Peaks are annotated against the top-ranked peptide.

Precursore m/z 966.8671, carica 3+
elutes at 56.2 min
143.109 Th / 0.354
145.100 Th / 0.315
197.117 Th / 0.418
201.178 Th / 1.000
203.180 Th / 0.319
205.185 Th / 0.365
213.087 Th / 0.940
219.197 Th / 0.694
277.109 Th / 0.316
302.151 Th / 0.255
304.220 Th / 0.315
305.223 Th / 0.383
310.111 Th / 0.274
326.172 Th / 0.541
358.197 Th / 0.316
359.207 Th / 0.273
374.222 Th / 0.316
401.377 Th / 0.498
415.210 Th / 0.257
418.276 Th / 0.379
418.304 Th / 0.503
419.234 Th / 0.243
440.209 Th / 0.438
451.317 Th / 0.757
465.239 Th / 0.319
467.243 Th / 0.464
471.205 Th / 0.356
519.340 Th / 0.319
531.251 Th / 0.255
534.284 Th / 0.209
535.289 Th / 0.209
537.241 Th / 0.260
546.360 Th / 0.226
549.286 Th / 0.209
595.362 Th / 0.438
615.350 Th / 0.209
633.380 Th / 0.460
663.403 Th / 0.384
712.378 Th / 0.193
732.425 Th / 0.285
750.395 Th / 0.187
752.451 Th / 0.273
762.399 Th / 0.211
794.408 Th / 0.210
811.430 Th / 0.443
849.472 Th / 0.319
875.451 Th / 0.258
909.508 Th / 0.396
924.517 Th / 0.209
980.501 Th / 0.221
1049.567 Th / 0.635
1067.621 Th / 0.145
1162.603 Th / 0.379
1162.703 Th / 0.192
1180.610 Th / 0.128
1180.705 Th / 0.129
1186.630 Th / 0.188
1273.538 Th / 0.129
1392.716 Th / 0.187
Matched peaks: y1 +K[+304.2054] at 451.317; y3 +GS at 595.362; y6 +ISE at 924.517; y12(2+) at 811.430; b2 +[+304.2054]-IT at 519.340; b3 +N at 633.380; b10 at 1392.716; y5-NH3 at 794.408; int. PDIN at 440.209
Proposed peptide: [+304.2054]-ITNFEASLPDINNLQISEGSK[+304.2054] (90%)
Molecular formula: C113[13C]14H208N32[15N]2O42; Mass error: +6.9 ppm; Bond coverage: 7 of 20; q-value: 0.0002; Observed mass: 2897.579 Da

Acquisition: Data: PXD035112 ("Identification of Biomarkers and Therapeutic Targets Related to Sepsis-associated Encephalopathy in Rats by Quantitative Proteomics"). Source species: Rattus norvegicus. The digestion used trypsin. The data come from TripleTOF 5600.